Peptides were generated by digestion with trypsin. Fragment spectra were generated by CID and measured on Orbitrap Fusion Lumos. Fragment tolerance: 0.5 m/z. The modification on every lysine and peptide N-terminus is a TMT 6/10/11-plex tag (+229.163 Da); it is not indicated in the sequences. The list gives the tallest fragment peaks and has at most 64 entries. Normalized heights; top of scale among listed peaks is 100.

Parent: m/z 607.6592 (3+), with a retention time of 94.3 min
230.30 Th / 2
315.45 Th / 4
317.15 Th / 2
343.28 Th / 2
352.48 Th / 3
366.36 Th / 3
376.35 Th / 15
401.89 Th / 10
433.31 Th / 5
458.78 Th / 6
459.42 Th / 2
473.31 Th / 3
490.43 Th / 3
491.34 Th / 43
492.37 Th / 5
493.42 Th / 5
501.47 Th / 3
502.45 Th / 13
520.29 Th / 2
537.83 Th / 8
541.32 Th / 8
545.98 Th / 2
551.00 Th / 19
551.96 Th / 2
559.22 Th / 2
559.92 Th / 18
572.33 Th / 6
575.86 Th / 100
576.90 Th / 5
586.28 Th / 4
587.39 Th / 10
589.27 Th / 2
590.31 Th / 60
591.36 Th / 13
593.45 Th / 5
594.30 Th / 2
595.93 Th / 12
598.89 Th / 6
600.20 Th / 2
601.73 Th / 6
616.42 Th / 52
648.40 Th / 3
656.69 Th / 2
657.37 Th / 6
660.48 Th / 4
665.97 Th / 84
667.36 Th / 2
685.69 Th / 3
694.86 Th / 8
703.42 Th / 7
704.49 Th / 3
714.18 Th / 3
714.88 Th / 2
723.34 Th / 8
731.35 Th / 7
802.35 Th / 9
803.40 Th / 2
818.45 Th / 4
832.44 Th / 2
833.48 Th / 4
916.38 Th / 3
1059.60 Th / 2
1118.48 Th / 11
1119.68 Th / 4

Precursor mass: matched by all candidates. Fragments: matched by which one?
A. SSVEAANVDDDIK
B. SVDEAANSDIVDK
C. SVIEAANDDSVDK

(B)

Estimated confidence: 0.99
What each peak is: 376.35 -> y1; 491.34 -> y2; 590.31 -> y3; 818.45 -> y5; 317.15 -> b1; 731.35 -> b5; 802.35 -> b6; 401.89 -> b6^2+; 916.38 -> b7; 458.78 -> b7^2+; 502.45 -> b8^2+; 1118.48 -> b9; 559.92 -> b9^2+; 616.42 -> b10^2+; 665.97 -> b11^2+; 723.34 -> b12^2+; 473.31 -> y2-H2O; 551.00 -> b9-H2O^2+; 492.37 -> y2 M+1; 591.36 -> y3 M+1; 803.40 -> b6 M+1